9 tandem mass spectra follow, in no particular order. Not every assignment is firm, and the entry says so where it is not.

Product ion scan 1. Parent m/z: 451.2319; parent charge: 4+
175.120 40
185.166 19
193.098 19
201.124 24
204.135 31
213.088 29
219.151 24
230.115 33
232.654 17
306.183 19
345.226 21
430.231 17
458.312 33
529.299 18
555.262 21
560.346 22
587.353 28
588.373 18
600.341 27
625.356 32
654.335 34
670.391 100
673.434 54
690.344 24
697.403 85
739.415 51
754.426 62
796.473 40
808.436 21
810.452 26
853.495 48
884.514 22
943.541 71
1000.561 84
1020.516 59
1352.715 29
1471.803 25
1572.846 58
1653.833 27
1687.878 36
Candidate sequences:
  (cam)-NDTKEDVFVHQTAIK (very weak, 20%)
  NDTK(cam)EDVFVHQTAIK (very weak, 20%)
  NDTKEDVFVH(cam)QTAIK (very weak, 10%)
  NDTKEDVFVHQTAIK(cam) (very weak, 10%)
  other (weak, 40%)
Too few site-determining ions to place the modification firmly.
Matched peaks for the leading candidate:
175.120 40 ?
185.166 19 ?
193.098 19 ?
201.124 24 ?
204.135 31 ?
213.088 29 ?
219.151 24 ?
230.115 33 ?
232.654 17 ?
306.183 19 ?
345.226 21 ?
430.231 17 ?
458.312 33 ?
529.299 18 ?
555.262 21 ?
560.346 22 y(5)
587.353 28 ?
588.373 18 ?
600.341 27 ?
625.356 32 ?
654.335 34 ?
670.391 100 ?
673.434 54 ?
690.344 24 ?
697.403 85 y(6)
739.415 51 ?
754.426 62 ?
796.473 40 y(7)
808.436 21 ?
810.452 26 ?
853.495 48 ?
884.514 22 ?
943.541 71 y(8)
1000.561 84 ?
1020.516 59 ?
1352.715 29 ?
1471.803 25 ?
1572.846 58 ?
1653.833 27 ?
1687.878 36 ?

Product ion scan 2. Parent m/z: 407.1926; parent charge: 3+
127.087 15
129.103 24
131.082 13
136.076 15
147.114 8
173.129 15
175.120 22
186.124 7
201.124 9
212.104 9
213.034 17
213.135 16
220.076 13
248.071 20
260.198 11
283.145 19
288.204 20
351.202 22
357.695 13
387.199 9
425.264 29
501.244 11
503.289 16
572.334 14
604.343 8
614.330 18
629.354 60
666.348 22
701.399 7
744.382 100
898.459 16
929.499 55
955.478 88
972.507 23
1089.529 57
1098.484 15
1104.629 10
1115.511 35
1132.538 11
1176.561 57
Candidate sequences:
  SC(cam)GK(carb)DGFHIR (strong, 85%)
  other (very weak, 15%)
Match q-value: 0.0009 | Organism: Homo sapiens | Order taken from the database: G3-K4
Matched peaks:
127.087 15 ?
129.103 24 ?
131.082 13 ?
136.076 15 ?
147.114 8 ?
173.129 15 ?
175.120 22 y(1)
186.124 7 ?
201.124 9 ?
212.104 9 ?
213.034 17 ?
213.135 16 y(3)++
220.076 13 a(2)
248.071 20 b(2)
260.198 11 ?
283.145 19 ?
288.204 20 y(2)
351.202 22 ?
357.695 13 ?
387.199 9 ?
425.264 29 y(3)
501.244 11 ?
503.289 16 ?
572.334 14 y(4)
604.343 8 ?
614.330 18 ?
629.354 60 y(5)
666.348 22 ?
701.399 7 ?
744.382 100 y(6)
898.459 16 y(7)-NH3
929.499 55 ?
955.478 88 y(8)-NH3
972.507 23 y(8)
1089.529 57 ?
1098.484 15 ?
1104.629 10 ?
1115.511 35 y(9)-NH3
1132.538 11 y(9)
1176.561 57 ?

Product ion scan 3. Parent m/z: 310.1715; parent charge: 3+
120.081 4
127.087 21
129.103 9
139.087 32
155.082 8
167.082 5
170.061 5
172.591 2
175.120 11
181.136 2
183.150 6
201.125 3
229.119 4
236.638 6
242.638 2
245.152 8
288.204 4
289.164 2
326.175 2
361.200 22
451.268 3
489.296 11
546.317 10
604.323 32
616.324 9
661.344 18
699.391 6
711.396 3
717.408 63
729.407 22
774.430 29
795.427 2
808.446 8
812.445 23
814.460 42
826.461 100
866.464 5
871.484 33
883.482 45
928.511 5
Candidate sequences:
  GPLD(cam)KWR (weak, 40%)
  (cam)-GPLDKWR (very weak, 20%)
  GPLDK(cam)WR (very weak, 10%)
  other (very weak, 30%)
Too few site-determining ions to place the modification firmly.
Matched peaks for the leading candidate:
120.081 4 ?
127.087 21 a(2)
129.103 9 ?
139.087 32 ?
155.082 8 b(2)
167.082 5 ?
170.061 5 ?
172.591 2 y(2)-NH3++
175.120 11 y(1)
181.136 2 ?
183.150 6 ?
201.125 3 ?
229.119 4 ?
236.638 6 y(3)-NH3++
242.638 2 ?
245.152 8 y(3)++
288.204 4 ?
289.164 2 ?
326.175 2 ?
361.200 22 y(2)
451.268 3 ?
489.296 11 y(3)
546.317 10 ?
604.323 32 ?
616.324 9 ?
661.344 18 y(4)
699.391 6 ?
711.396 3 ?
717.408 63 ?
729.407 22 ?
774.430 29 y(5)
795.427 2 ?
808.446 8 ?
812.445 23 ?
814.460 42 ?
826.461 100 ?
866.464 5 ?
871.484 33 y(6)
883.482 45 ?
928.511 5 precursor

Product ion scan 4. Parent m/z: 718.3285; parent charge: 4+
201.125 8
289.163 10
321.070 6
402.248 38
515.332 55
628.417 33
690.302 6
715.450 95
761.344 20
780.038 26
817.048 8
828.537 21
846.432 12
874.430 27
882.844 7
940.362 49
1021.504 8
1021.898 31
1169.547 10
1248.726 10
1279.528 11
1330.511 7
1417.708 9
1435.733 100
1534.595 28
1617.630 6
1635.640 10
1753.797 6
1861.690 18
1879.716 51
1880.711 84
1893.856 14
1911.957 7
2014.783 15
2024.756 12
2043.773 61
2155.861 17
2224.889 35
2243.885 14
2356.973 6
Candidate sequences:
  C(cam)C(cam)TKPES(-h2o)ERM(ox)PC(cam)TEDYLSLILNR (very weak, 25%)
  C(cam)C(cam)T(-h2o)KPESERM(ox)PC(cam)TEDYLSLILNR (very weak, 15%)
  C(cam)C(cam)TKPESE(-h2o)RM(ox)PC(cam)TEDYLSLILNR (very weak, 15%)
  C(cam)C(cam)TKPE(-h2o)SERM(ox)PC(cam)TEDYLSLILNR (very weak, 15%)
  other (very weak, 30%)
Too few site-determining ions to place the modification firmly.
Matched peaks for the leading candidate:
201.125 8 int LS
289.163 10 y(2)
321.070 6 b(2)
402.248 38 y(3)
515.332 55 y(4)
628.417 33 y(5)
690.302 6 ?
715.450 95 y(6)
761.344 20 ?
780.038 26 ?
817.048 8 ?
828.537 21 y(7)
846.432 12 ?
874.430 27 ?
882.844 7 b(14)++
940.362 49 b(15)++
1021.504 8 ?
1021.898 31 b(16)++
1169.547 10 ?
1248.726 10 ?
1279.528 11 ?
1330.511 7 ?
1417.708 9 ?
1435.733 100 ?
1534.595 28 b(12)
1617.630 6 b(13)-H2O
1635.640 10 b(13)
1753.797 6 ?
1861.690 18 b(15)-H2O
1879.716 51 b(15)
1880.711 84 b(15) 13C
1893.856 14 ?
1911.957 7 ?
2014.783 15 ?
2024.756 12 b(16)-H2O
2043.773 61 ?
2155.861 17 b(17)
2224.889 35 b(18)-H2O
2243.885 14 ?
2356.973 6 ?

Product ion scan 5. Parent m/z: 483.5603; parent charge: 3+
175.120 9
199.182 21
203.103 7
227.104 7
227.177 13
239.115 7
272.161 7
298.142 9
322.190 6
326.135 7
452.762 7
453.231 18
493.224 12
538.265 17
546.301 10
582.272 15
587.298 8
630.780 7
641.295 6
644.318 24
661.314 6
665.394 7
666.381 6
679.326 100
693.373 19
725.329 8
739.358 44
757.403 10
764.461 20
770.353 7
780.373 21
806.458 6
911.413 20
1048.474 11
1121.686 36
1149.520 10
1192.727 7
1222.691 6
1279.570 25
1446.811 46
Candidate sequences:
  (cam)-LETHMTPEMFR (moderate, 65%)
  LE(cam)THMTPEMFR (very weak, 5%)
  other (very weak, 30%)
Too few site-determining ions to place the modification firmly.
Matched peaks for the leading candidate:
175.120 9 y(1)
199.182 21 ?
203.103 7 ?
227.104 7 ?
227.177 13 ?
239.115 7 ?
272.161 7 a(2)
298.142 9 ?
322.190 6 y(2)
326.135 7 ?
452.762 7 ?
453.231 18 y(3)
493.224 12 ?
538.265 17 b(4)
546.301 10 ?
582.272 15 y(4)
587.298 8 ?
630.780 7 y(10)-H2O++
641.295 6 ?
644.318 24 ?
661.314 6 y(5)-H2O
665.394 7 ?
666.381 6 ?
679.326 100 y(5)
693.373 19 ?
725.329 8 ?
739.358 44 ?
757.403 10 ?
764.461 20 ?
770.353 7 b(6)
780.373 21 y(6)
806.458 6 ?
911.413 20 y(7)
1048.474 11 y(8)
1121.686 36 ?
1149.520 10 y(9)
1192.727 7 ?
1222.691 6 ?
1279.570 25 ?
1446.811 46 ?

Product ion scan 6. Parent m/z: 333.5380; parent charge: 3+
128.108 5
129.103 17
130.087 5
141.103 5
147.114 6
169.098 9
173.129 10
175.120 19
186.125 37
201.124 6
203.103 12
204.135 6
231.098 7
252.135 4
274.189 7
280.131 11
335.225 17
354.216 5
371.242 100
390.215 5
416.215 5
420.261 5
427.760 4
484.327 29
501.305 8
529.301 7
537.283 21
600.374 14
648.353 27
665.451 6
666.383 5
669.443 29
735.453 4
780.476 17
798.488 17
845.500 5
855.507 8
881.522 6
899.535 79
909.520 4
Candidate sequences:
  VTEK(cam)IPVR (moderate, 75%)
  other (very weak, 25%)
Matched peaks:
128.108 5 ?
129.103 17 ?
130.087 5 ?
141.103 5 ?
147.114 6 ?
169.098 9 ?
173.129 10 a(2)
175.120 19 y(1)
186.125 37 y(3)++
201.124 6 b(2)
203.103 12 int TE-CO
204.135 6 ?
231.098 7 int TE
252.135 4 ?
274.189 7 y(2)
280.131 11 ?
335.225 17 y(5)++
354.216 5 y(3)-NH3
371.242 100 y(3)
390.215 5 ?
416.215 5 int TEK(cam)
420.261 5 ?
427.760 4 ?
484.327 29 y(4)
501.305 8 ?
529.301 7 int TEK(cam)I
537.283 21 ?
600.374 14 ?
648.353 27 ?
665.451 6 ?
666.383 5 ?
669.443 29 y(5)
735.453 4 ?
780.476 17 y(6)-H2O
798.488 17 y(6)
845.500 5 ?
855.507 8 ?
881.522 6 y(7)-H2O
899.535 79 y(7)
909.520 4 ?

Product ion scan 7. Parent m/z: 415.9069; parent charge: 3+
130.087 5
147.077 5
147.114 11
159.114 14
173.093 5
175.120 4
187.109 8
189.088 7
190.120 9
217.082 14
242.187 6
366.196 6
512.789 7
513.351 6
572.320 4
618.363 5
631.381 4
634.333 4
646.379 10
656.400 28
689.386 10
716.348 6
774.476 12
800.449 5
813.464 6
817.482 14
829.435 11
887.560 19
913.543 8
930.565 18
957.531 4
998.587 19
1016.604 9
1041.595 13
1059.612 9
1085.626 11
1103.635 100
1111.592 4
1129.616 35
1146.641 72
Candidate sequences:
  VSELKEELK(carb)K (moderate, 65%)
  VSELK(carb)EELKK (very weak, 20%)
  other (very weak, 15%)
Too few site-determining ions to place the modification firmly.
Organism: Homo sapiens
Matched peaks for the leading candidate:
130.087 5 y(1)-NH3
147.077 5 ?
147.114 11 y(1)
159.114 14 a(2)
173.093 5 ?
175.120 4 ?
187.109 8 b(2)
189.088 7 int SE-CO
190.120 9 ?
217.082 14 int SE
242.187 6 int LK
366.196 6 ?
512.789 7 ?
513.351 6 ?
572.320 4 ?
618.363 5 ?
631.381 4 ?
634.333 4 ?
646.379 10 ?
656.400 28 ?
689.386 10 y(5)
716.348 6 ?
774.476 12 ?
800.449 5 y(6)-NH3
813.464 6 ?
817.482 14 y(6)
829.435 11 ?
887.560 19 ?
913.543 8 y(7)-NH3
930.565 18 y(7)
957.531 4 ?
998.587 19 ?
1016.604 9 ?
1041.595 13 y(8)-H2O
1059.612 9 y(8)
1085.626 11 ?
1103.635 100 ?
1111.592 4 ?
1129.616 35 y(9)-NH3
1146.641 72 y(9)

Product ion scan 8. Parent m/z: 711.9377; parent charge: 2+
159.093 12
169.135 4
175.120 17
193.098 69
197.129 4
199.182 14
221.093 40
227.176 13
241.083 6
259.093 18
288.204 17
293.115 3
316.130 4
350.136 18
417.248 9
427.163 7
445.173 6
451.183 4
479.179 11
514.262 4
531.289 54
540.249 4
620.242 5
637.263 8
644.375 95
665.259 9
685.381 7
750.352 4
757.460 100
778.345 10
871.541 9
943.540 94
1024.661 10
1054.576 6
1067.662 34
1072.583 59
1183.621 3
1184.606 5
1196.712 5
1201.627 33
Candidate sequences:
  LLEPVLLLGK(carb)ER (weak, 40%)
  other (weak, 60%)
Matched peaks:
159.093 12 ?
169.135 4 ?
175.120 17 y(1)
193.098 69 ?
197.129 4 ?
199.182 14 a(2)
221.093 40 ?
227.176 13 b(2)
241.083 6 ?
259.093 18 ?
288.204 17 ?
293.115 3 ?
316.130 4 ?
350.136 18 ?
417.248 9 ?
427.163 7 ?
445.173 6 ?
451.183 4 ?
479.179 11 ?
514.262 4 ?
531.289 54 ?
540.249 4 ?
620.242 5 ?
637.263 8 ?
644.375 95 ?
665.259 9 ?
685.381 7 ?
750.352 4 ?
757.460 100 ?
778.345 10 ?
871.541 9 y(7)
943.540 94 ?
1024.661 10 ?
1054.576 6 ?
1067.662 34 y(9)
1072.583 59 ?
1183.621 3 ?
1184.606 5 ?
1196.712 5 y(10)
1201.627 33 ?

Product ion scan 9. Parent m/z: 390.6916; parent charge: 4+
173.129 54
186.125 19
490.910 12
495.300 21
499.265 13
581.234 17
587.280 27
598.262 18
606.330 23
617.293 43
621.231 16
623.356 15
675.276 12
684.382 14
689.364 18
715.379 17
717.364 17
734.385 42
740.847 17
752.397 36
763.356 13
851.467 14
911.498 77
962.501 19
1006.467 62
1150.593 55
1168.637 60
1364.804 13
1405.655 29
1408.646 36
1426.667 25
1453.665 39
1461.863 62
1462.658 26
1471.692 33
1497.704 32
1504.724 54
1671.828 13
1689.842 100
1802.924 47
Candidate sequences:
  AQHEDQVEQYK(cam)K (very weak, 25%)
  AQHEDQVEQYKK(cam) (very weak, 15%)
  other (weak, 60%)
Too few site-determining ions to place the modification firmly.
Matched peaks for the leading candidate:
173.129 54 ?
186.125 19 ?
490.910 12 ?
495.300 21 y(3)
499.265 13 ?
581.234 17 b(5)
587.280 27 ?
598.262 18 ?
606.330 23 y(4)-NH3
617.293 43 ?
621.231 16 ?
623.356 15 y(4)
675.276 12 ?
684.382 14 ?
689.364 18 ?
715.379 17 ?
717.364 17 ?
734.385 42 y(5)-H2O
740.847 17 ?
752.397 36 y(5)
763.356 13 ?
851.467 14 y(6)
911.498 77 ?
962.501 19 y(7)-NH3
1006.467 62 ?
1150.593 55 ?
1168.637 60 ?
1364.804 13 ?
1405.655 29 ?
1408.646 36 ?
1426.667 25 ?
1453.665 39 ?
1461.863 62 ?
1462.658 26 ?
1471.692 33 y(11)-NH3
1497.704 32 ?
1504.724 54 ?
1671.828 13 ?
1689.842 100 ?
1802.924 47 ?

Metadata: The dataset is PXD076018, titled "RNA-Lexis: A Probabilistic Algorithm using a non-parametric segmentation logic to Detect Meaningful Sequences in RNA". Origin (species): Homo sapiens. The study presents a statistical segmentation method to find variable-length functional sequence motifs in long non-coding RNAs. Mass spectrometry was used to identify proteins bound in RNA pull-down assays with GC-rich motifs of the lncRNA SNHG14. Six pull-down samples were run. Peptides were produced with trypsin as the protease. The spectra were recorded on Orbitrap Exploris 480. Fragment peaks have been charge-reduced to 1+ wherever their charge could be determined.